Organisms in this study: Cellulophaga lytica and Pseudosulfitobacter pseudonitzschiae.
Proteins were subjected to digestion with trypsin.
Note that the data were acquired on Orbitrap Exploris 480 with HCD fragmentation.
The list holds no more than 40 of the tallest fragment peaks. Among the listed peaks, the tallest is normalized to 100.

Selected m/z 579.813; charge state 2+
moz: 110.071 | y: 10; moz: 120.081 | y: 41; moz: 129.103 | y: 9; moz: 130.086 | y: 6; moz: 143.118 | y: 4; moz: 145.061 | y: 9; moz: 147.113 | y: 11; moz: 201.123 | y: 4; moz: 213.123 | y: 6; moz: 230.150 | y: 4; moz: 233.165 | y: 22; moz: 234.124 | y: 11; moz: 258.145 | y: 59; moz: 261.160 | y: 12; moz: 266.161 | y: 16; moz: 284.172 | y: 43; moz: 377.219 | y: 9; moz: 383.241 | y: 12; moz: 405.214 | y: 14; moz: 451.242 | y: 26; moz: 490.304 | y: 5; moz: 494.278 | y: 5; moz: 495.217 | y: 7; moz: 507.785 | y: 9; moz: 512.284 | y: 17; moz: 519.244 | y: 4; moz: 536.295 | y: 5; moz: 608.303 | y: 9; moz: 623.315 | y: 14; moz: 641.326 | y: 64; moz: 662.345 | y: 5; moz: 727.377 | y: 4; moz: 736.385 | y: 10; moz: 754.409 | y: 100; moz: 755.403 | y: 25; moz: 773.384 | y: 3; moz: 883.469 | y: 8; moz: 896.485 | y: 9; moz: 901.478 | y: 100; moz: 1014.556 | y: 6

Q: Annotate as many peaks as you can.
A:
| m/z | ion |
|---|---|
| 147.113 | y1 +K |
| 284.172 | y2 +H |
| 383.241 | y3 +V |
| 512.284 | y4 +E |
| 641.326 | y5 +E |
| 754.409 | y6 +L |
| 901.478 | y7 +F |
| 451.242 | y7++ |
| 1014.556 | y8 +L |
| 507.785 | y8++ |
| 536.295 | y9++ +G |
| 145.061 | b2 +SG |
| 258.145 | b3 +L |
| 405.214 | b4 +F |
| 129.103 | y1-H2O |
| 130.086 | y1-NH3 |
| 266.161 | y2-H2O |
| 623.315 | y5-H2O |
| 883.469 | y7-H2O |
| 230.150 | a3 |
| 377.219 | a4 |
| 233.165 | int LF-CO |
| 261.160 | int LF |
| 495.217 | int EEVH |
| 519.244 | int FLEE |
| 110.071 | Imm-H |
| 120.081 | Imm-F |

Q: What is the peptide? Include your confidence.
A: SGLFLEEVHK
Est. probability: 0.99

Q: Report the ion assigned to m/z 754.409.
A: The ion y6 gives the peak at m/z 754.409; it corresponds to the last 6 residues (LEEVHK), charge 1+.